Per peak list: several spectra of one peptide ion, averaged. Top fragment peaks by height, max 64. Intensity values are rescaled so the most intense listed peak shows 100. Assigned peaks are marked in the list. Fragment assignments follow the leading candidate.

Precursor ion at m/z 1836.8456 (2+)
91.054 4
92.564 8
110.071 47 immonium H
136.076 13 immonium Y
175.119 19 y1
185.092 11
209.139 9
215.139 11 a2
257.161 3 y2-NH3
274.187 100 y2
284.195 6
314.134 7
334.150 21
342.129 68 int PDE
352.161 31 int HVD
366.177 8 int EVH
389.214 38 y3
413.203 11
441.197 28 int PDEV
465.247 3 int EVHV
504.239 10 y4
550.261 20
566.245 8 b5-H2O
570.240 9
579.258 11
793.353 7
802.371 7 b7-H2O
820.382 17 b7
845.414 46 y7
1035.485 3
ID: EIPDEVHVDPYLCTYYYEINN(deam)QKPPFN(deam)DVR (confidence 45%); EIPDEVHVDPYLCTYYYEIN(deam)NQKPPFN(deam)DVR (confidence 15%)

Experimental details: Sample organism: Escherichia coli. The fragmentation method was HCD.